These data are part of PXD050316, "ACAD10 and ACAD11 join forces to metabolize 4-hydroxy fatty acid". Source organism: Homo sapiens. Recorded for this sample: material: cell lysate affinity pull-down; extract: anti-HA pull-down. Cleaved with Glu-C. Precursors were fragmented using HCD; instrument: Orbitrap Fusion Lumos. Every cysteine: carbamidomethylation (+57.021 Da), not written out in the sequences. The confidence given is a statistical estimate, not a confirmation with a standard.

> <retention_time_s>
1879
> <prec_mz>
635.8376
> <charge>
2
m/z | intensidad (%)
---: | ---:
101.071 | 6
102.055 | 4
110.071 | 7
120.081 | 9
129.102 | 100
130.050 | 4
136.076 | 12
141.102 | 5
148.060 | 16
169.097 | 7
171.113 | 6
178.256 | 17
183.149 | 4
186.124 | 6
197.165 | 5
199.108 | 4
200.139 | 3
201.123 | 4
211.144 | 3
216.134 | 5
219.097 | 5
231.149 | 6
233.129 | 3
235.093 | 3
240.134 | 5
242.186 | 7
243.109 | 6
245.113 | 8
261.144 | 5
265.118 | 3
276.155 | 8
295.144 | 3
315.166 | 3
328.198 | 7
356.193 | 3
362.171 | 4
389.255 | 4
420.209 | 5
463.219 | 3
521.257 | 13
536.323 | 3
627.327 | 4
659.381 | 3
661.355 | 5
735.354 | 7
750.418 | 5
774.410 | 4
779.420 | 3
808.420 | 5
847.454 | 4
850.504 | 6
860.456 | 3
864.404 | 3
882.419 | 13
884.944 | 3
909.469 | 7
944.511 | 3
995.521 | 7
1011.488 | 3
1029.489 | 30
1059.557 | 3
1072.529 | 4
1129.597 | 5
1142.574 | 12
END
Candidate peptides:
- KLFFVDTGSKE 0.99
Mods: none
Precursor error: +0.1 ppm
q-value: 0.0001
Source protein: Ribosome biogenesis protein NOP53 (NOP53, Q9NZM5)
Species: Homo sapiens
Stretches of unproven order: V5-D6, G8-S9
Interpreted peaks: E immonium (102.055), F immonium (120.081), y1-H2O (130.050), y1 (148.060), b2 (242.186), y2 (276.155), FVD internal (362.171), b3 (389.255), y4 (420.209), FVDT internal (463.219), y5 (521.257), b4 (536.323), prec-NH3++ (627.327), y7 (735.354), b6 (750.418), y8-H2O (864.404), y8 (882.419), b9 (995.521), y9 (1029.489), y10 (1142.574)